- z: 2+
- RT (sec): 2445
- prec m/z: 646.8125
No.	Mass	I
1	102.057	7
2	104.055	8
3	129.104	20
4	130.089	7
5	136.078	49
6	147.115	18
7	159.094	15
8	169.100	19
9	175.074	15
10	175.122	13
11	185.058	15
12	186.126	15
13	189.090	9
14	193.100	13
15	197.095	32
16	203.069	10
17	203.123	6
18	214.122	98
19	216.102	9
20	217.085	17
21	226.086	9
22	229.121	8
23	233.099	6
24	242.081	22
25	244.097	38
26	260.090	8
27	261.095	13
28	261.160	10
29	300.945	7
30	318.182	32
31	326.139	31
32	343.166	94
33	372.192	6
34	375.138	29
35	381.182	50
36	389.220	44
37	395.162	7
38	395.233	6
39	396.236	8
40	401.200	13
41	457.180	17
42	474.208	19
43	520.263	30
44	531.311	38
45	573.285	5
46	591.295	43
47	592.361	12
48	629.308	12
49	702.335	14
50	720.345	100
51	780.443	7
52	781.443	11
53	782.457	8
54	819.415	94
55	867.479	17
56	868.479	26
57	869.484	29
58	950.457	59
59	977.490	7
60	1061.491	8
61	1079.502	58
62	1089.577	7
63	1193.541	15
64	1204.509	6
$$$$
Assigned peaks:
| m/z | ion |
|---|---|
| 147.115 | y1 +K |
| 261.160 | y2 +N |
| 318.182 | y3 +G |
| 389.220 | y4 +A |
| 520.263 | y5 +M |
| 591.295 | y6 +A |
| 720.345 | y7 +E |
| 819.415 | y8 +V |
| 950.457 | y9 +M |
| 1079.502 | y10 +E |
| 1193.541 | y11 +N |
| 214.122 | b2 +VN |
| 343.166 | b3 +E |
| 474.208 | b4 +M |
| 129.104 | y1-H2O |
| 130.089 | y1-NH3 |
| 372.192 | y4-NH3 |
| 702.335 | y7-H2O |
| 1061.491 | y10-H2O |
| 197.095 | b2-NH3 |
| 326.139 | b3-NH3 |
| 457.180 | b4-NH3 |
| 186.126 | a2 |
| 216.102 | int(NE-CO) |
| 226.086 | int(NE-H2O) |
| 229.121 | int(VE) |
| 233.099 | int(EM-CO) |
| 244.097 | int(NE) |
| 261.095 | int(EM) |
| 375.138 | int(NEM) |
| 102.057 | imm. E |
| 104.055 | imm. M |
Peptide candidates:
#1 VNEMVEAMAGNK (99%)
Modified residues: none | Molecular formula: C52H89N15O19S2 | Calculated mass: 1291.5901 Da | Share of listed intensity explained: 67% | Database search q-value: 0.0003 | Residues the ladder does not order: none

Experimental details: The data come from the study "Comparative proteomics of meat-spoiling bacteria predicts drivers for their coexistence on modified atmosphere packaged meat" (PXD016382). Sample details: material: bacterial cells; medium: meat simulation medium; time: exponential growth phase. Protein cleavage by trypsin. MS instrument: Q Exactive HF-X | fragmentation: HCD.